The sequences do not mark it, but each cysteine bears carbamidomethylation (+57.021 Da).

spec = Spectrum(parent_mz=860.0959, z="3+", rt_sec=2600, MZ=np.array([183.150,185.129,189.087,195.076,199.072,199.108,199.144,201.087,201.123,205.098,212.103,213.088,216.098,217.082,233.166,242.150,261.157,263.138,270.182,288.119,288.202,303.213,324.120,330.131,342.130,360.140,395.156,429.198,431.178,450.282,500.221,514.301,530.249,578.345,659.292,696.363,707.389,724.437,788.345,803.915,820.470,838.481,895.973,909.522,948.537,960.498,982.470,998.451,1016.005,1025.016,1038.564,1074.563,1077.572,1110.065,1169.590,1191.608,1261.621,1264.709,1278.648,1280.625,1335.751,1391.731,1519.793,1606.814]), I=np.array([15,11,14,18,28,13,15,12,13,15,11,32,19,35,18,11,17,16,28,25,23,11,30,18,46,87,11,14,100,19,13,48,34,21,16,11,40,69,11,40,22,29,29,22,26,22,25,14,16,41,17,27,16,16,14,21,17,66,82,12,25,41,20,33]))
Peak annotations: 185.129 int. AL, 189.087 int. SE-CO, 199.072 int. SE-H2O, 201.087 int. EA, 201.123 int. LS, 213.088 b2-H2O, 216.098 int. SQ, 217.082 int. SE, 242.150 int. QL, 288.119 int. SEA, 303.213 y2, 330.131 int. EEA, 342.130 b3-H2O, 360.140 b3, 429.198 int. EAVE, 431.178 b4, 450.282 y3, 530.249 b5, 578.345 y4, 659.292 b6, 696.363 y11++, 707.389 y5, 788.345 b7, 803.915 y13++, 820.470 y6, 895.973 y15++, 948.537 y7, 960.498 y16++, 1016.005 y17-H2O++, 1025.016 y17++, 1074.563 y18++, 1077.572 y8, 1110.065 y19++, 1191.608 y9, 1261.621 y10-NH3, 1278.648 y10, 1391.731 y11, 1519.793 y12, 1606.814 y13
Possible identities:
- [+42.0106]-TSEAVEEALSQLSNEQIEQFRK - 99%
Elemental formula: C109H176N30O42
Backbone bonds with an ion: 17 of 21
Neutral mass: 2577.266 Da

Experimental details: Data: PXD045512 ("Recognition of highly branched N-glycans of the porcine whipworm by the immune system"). Sample origin: Trichuris suis. The peptides result from digestion with trypsin. Instrument used: Q Exactive.